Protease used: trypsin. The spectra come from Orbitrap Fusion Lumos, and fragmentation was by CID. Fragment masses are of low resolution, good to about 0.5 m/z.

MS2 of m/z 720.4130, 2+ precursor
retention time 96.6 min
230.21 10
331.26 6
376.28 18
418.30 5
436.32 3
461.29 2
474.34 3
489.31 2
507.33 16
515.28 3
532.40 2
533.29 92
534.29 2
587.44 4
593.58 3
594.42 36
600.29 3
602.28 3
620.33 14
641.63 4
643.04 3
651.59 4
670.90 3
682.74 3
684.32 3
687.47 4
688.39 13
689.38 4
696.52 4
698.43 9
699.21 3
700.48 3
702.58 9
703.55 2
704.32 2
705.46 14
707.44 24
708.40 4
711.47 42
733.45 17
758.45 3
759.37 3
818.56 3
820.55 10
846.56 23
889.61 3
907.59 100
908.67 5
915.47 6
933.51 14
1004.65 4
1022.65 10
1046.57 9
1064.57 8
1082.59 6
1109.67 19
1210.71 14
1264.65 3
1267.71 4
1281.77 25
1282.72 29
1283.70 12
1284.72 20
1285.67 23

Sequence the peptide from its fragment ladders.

In neutral form, the 2+ precursor at m/z 720.4130 has a mass of 1438.811 Da.

y series, C-terminal residue first, counted from water plus a proton (19.018):
y1 376.28: +357.26 = K(+229.16)
y2 507.33: +131.05 = M
y3 594.42: +87.09 = S
y4 707.44: +113.02 = L/I
y5 820.55: +113.11 = L/I
y6 907.59: +87.04 = S
y7 1022.65: +115.06 = D
y8 1109.67: +87.02 = S
Spacing between the final y ion and MH+: 330.15 = T with the terminal +229.16

b series read N-terminus first; origin at a proton (1.007):
b1 331.26: +330.25 = T with the terminal +229.16
b2 418.30: +87.04 = S
b3 533.29: +114.99 = D
b4 620.33: +87.04 = S
b5 733.45: +113.12 = L/I
b6 846.56: +113.11 = L/I
b7 933.51: +86.95 = S
b8 1064.57: +131.06 = M
MH+ minus water minus the last b ion: 357.24 = K(+229.16)

The peptide that matches is (+229.16)-TSDSLLSMK(+229.16), with a calculated mass of 1438.811 Da. These steps cannot tell L from I.

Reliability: 99%
Assignments: {"331.26": "b1", "376.28": "y1", "418.30": "b2", "489.31": "y2-18", "507.33": "y2", "515.28": "b3-18", "533.29": "b3", "534.29": "b3+i", "594.42": "y3", "602.28": "b4-18", "620.33": "b4", "705.46": "a5", "707.44": "y4", "708.40": "y4+i", "711.47": "precursor-18^2", "733.45": "b5", "818.56": "a6", "820.55": "y5", "846.56": "b6", "889.61": "y6-18", "907.59": "y6", "908.67": "y6+i", "915.47": "b7-18", "933.51": "b7", "1004.65": "y7-18", "1022.65": "y7", "1046.57": "b8-18", "1064.57": "b8", "1109.67": "y8"}